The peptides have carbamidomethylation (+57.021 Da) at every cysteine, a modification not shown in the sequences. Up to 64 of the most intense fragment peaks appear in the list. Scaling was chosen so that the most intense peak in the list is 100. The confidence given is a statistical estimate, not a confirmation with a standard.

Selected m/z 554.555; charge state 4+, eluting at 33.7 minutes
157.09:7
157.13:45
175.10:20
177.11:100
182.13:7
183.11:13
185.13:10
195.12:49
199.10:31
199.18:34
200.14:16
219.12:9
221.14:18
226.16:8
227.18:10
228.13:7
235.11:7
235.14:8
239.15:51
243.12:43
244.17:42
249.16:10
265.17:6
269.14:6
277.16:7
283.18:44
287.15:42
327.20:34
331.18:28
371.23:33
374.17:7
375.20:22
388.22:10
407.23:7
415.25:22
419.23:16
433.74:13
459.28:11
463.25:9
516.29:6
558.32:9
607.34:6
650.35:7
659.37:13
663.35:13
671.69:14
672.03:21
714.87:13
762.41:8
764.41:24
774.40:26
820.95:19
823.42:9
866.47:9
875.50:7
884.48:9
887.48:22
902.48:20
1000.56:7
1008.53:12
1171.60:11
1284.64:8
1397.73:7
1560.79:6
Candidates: {"AIQVYLVEKYGKTDSLYPK": "firm"}
Modifications: none
Theoretical neutral mass: 2214.1936 Da
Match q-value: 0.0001
Species: Drosophila melanogaster
Measured neutral mass: 2214.191 Da
Order not shown by the fragments: A1-I2, Q3-V4, G11-K12, T13-D14, S15-L16, P18-K19
Annotated peaks:
157.13	a2
185.13	b2
226.16	y2-H2O
244.17	y2
407.23	y3
607.34	y5
650.35	y11^2
714.87	y12^2
764.41	y13^2
820.95	y14^2
823.42	y7
902.48	y15^2
1008.53	y9
1171.60	y10

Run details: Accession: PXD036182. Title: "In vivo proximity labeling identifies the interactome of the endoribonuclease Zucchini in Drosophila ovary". Source species: Drosophila melanogaster. The protease here was trypsin. Spectra were acquired by HCD fragmentation; the instrument was Orbitrap Eclipse.